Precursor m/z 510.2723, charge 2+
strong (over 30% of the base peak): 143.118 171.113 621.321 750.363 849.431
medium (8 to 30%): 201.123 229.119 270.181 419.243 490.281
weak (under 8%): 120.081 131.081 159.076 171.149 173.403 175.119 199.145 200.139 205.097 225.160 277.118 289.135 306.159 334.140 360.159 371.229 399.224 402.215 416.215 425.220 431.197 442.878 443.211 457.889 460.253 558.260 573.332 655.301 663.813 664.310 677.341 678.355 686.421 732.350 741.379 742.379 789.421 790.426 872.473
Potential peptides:
- AVVEMALMR - firm
Modified residues: none
Molecular formula: C43H78N12O12S2
Error: -0.3 ppm
Matched intensity: 90%
Residues whose order the peaks leave open: A1-V2
Fragment annotation:
143.118 → a2
171.113 → b2
171.149 → VV-CO internal
175.119 → y1
199.145 → VV internal
201.123 → VE-CO internal
229.119 → VE internal
270.181 → b3
289.135 → y2-NH3
306.159 → y2
360.159 → VEM internal
371.229 → a4
399.224 → b4
402.215 → y3-NH3
416.215 → y7-H2O^2
419.243 → y3
425.220 → y7^2
431.197 → VEMA internal
490.281 → y4
621.321 → y5
732.350 → y6-H2O
750.363 → y6
849.431 → y7
Probably co-isolated: FGEILVDAR/2 at m/z 510.28, with b2 205.097, b3 334.140, y4 460.253, y5 573.332, y6 686.421

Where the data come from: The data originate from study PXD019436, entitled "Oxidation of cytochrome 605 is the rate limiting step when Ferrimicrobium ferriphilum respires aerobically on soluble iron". The sample derives from Ferrimicrobium acidiphilum DSM 19497. Sample details: strain: DSM 19497; material: cells. The peptides come from proteins digested with trypsin. The spectra come from Orbitrap Fusion, and fragmentation was by HCD.